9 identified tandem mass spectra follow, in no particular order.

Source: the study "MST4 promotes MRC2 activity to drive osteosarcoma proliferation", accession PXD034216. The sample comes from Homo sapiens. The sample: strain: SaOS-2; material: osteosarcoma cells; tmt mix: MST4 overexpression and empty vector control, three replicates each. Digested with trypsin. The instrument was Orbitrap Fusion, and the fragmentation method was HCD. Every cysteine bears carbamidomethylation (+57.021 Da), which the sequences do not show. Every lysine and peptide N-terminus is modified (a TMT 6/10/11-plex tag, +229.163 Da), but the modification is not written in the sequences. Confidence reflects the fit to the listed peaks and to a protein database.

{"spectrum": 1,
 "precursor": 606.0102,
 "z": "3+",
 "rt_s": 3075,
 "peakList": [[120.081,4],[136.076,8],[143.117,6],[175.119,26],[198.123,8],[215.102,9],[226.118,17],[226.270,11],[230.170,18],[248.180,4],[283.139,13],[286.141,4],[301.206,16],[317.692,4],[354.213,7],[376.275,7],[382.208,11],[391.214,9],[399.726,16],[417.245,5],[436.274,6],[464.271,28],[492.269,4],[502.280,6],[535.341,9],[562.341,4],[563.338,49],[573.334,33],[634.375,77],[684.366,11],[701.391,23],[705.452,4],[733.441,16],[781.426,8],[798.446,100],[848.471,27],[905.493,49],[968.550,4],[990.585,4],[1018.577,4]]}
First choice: AYVAVDGIPQGVLER
Reliability: 99%
Protein: Beta-galactosidase (GLB1, P16278)
Stretches of unproven order: G11-V12, L13-E14
Explained peaks: 136.08: immonium Y | 175.12: y1 | 198.12: internal-PQ-28 | 215.10: internal-VD | 226.12: internal-PQ | 230.17: intact tag | 283.14: internal-PQG | 286.14: internal-AVD | 301.21: b1 | 382.21: internal-PQGV | 391.21: y7-17(2+) | 399.73: y7(2+) | 417.25: y3 | 436.27: a2 | 464.27: b2 | 535.34: a3 | 563.34: b3 | 573.33: y5 | 634.38: b4 | 684.37: y6-17 | 701.39: y6 | 705.45: a5 | 733.44: b5 | 781.43: y7-17 | 798.45: y7 | 848.47: b6 | 905.49: b7 | 968.55: y9 | 990.59: a8 | 1018.58: b8

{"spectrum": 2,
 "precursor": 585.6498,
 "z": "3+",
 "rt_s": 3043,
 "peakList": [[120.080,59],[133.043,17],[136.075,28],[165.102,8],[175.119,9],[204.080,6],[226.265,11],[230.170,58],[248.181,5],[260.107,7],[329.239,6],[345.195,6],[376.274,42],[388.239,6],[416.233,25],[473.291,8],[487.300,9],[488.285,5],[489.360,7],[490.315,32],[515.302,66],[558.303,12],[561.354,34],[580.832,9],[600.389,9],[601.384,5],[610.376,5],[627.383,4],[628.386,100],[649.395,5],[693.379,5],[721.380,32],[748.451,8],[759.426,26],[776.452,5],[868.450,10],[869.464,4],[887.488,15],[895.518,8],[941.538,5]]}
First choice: DAVLMQFCANK
Reliability: 99%
Protein: Copine-8 (CPNE8, Q86YQ8)
Stretches of unproven order: none
Explained peaks: 120.08: immonium F | 133.04: immonium C(cam) | 230.17: intact tag | 260.11: internal-MQ | 345.20: b1 | 376.27: y1 | 388.24: a2 | 416.23: b2 | 473.29: y2-17 | 490.32: y2 | 515.30: b3 | 561.35: y3 | 600.39: a4 | 610.38: b4-18 | 628.39: b4 | 721.38: y4 | 759.43: b5 | 868.45: y5 | 869.46: b6-18 | 887.49: b6

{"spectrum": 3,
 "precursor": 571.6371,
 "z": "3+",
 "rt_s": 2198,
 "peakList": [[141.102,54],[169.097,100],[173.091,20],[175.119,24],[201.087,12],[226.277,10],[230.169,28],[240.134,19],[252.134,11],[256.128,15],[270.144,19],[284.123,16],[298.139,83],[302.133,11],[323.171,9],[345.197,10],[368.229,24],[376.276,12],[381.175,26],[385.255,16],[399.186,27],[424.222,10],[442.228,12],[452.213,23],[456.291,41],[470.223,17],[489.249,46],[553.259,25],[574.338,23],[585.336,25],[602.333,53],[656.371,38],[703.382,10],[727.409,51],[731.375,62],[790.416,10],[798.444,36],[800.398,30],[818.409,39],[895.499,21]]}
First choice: DSGLESPAAAEAPLR
Reliability: 99%
Protein: Ubiquitin carboxyl-terminal hydrolase MINDY-2 (MINDY2, Q8NBR6)
Stretches of unproven order: S2-G3, P13-L14
Explained peaks: 141.10: internal-PA-28 | 169.10: internal-PA | 173.09: internal-AE-28 | 175.12: y1 | 201.09: internal-AE | 230.17: intact tag | 240.13: internal-PAA | 256.13: internal-SPA | 298.14: internal-EAP | 345.20: b1 | 368.23: y3-17 | 385.26: y3 | 456.29: y4 | 489.25: b3 | 574.34: a4 | 585.34: y5 | 602.33: b4 | 656.37: y6 | 703.38: a5 | 727.41: y7 | 731.38: b5 | 790.42: a6 | 798.44: y8 | 800.40: b6-18 | 818.41: b6 | 895.50: y9

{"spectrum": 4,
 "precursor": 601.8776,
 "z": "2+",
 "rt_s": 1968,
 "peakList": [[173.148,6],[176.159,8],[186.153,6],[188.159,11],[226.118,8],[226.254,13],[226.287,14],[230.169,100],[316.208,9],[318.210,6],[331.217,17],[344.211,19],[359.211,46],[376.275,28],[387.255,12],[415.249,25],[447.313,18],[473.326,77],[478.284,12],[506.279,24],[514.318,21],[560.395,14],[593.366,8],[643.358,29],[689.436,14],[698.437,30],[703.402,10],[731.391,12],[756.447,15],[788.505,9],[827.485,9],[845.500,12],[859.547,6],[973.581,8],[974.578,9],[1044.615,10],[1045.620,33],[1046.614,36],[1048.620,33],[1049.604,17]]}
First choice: NAVELAK
Reliability: 99%
Stretches of unproven order: none
Explained peaks: 230.17: intact tag | 344.21: b1 | 376.28: y1 | 387.26: a2 | 415.25: b2 | 447.31: y2 | 514.32: b3 | 560.40: y3 | 593.37: precursor-17(2+) | 643.36: b4 | 689.44: y4 | 756.45: b5 | 788.51: y5 | 827.49: b6 | 859.55: y6

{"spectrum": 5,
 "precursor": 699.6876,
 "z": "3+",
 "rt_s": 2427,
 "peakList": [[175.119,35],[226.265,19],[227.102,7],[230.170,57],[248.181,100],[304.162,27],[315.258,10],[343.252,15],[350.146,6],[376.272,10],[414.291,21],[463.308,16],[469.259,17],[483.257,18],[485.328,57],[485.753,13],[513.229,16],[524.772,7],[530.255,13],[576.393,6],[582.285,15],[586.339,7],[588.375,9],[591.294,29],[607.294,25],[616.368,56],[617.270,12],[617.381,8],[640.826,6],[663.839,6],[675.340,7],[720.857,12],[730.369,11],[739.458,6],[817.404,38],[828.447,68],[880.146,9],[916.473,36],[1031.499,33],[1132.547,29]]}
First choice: LAAMPDHTDVSLSPEER
Reliability: 99%
Protein: AMSH-like protease (STAMBPL1, Q96FJ0)
Stretches of unproven order: P5-D6, L12-S13, P14-E15
Explained peaks: 175.12: y1 | 227.10: internal-PE | 230.17: intact tag | 304.16: y2 | 315.26: a1 | 343.25: b1 | 350.15: internal-PDH | 414.29: b2 | 483.26: b7(2+) | 485.33: b3 | 513.23: y4-17 | 524.77: b8-18(2+) | 530.26: y4 | 582.29: b9-18(2+) | 588.38: a4 | 591.29: b9(2+) | 616.37: b4 | 640.83: b10(2+) | 675.34: b11-18(2+) | 730.37: y6 | 817.40: y7 | 828.45: b6 | 916.47: y8 | 1031.50: y9 | 1132.55: y10

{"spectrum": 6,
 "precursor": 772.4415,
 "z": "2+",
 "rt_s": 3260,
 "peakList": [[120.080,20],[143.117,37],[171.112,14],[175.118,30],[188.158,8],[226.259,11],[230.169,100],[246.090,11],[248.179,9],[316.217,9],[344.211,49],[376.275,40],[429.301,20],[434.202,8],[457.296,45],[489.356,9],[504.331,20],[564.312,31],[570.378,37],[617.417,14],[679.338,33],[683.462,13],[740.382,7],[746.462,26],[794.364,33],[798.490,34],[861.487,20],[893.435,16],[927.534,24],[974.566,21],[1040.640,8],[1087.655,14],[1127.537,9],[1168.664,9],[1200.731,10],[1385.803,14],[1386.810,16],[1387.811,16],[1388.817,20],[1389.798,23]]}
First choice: FYAELSDLK
Reliability: 90%
Protein: EH domain-binding protein 1 (EHBP1, Q8NDI1)
Stretches of unproven order: F1-E4, L5-D7
Explained peaks: 120.08: immonium F | 230.17: intact tag | 376.28: y1 | 489.36: y2 | 740.38: b4

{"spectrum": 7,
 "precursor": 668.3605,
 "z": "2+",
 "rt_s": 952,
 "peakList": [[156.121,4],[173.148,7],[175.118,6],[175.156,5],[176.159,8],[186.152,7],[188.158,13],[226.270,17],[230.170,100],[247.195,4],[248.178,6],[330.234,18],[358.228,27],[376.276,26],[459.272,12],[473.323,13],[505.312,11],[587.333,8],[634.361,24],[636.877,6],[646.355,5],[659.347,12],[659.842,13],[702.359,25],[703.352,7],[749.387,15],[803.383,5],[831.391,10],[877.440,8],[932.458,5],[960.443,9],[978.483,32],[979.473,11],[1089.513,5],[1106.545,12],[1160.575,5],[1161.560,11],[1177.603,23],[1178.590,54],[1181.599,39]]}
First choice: QTQDEEK
Reliability: 99%
Protein: Arf-GAP with SH3 domain, ANK repeat and PH domain-containing protein 1 (ASAP1, Q9ULH1)
Stretches of unproven order: none
Explained peaks: 230.17: intact tag | 330.23: a1 | 358.23: b1 | 376.28: y1 | 459.27: b2 | 505.31: y2 | 587.33: b3 | 634.36: y3 | 659.35: precursor-18(2+) | 659.84: precursor-17(2+) | 702.36: b4 | 749.39: y4 | 831.39: b5 | 877.44: y5 | 960.44: b6 | 978.48: y6

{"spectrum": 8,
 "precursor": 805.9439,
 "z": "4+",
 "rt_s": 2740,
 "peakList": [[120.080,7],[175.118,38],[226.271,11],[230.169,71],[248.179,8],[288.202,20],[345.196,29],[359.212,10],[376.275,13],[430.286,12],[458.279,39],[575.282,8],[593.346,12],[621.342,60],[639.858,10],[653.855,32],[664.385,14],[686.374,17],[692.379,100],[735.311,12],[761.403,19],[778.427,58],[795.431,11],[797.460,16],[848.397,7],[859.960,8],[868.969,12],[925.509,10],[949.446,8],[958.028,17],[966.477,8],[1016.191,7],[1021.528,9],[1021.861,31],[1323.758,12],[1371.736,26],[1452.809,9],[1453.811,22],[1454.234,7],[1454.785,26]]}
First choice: ESECITKPVSFLPQNKEEIER
Reliability: 99%
Protein: Small subunit processome component 20 homolog (UTP20, O75691)
Stretches of unproven order: S2-E3, P8-V9, P13-E20
Explained peaks: 120.08: immonium F | 175.12: y1 | 230.17: intact tag | 359.21: b1 | 575.28: b3 | 653.86: b7(2+) | 686.37: y9(2+) | 735.31: b4 | 795.43: b10(2+) | 848.40: b5 | 859.96: y12(2+) | 868.97: b11(2+) | 925.51: b12(2+) | 949.45: b6 | 958.03: y14(2+) | 1371.74: y9

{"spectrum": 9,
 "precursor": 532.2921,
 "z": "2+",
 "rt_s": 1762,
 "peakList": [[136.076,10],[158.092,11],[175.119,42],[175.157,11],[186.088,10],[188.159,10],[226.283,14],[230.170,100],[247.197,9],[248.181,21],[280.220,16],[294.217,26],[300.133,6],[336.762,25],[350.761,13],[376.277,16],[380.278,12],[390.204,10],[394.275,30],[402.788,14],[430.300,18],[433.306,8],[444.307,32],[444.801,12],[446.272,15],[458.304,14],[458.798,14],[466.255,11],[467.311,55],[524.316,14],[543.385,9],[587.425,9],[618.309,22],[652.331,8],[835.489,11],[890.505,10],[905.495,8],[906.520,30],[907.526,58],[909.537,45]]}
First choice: CIDASLR
Reliability: 85%
Protein: Rho GTPase-activating protein 10 (ARHGAP10, A1A4S6)
Stretches of unproven order: I2-D3, A4-L6
Explained peaks: 158.09: y1-17 | 175.12: y1 | 230.17: intact tag | 390.20: b1 | 446.27: y4 | 618.31: b3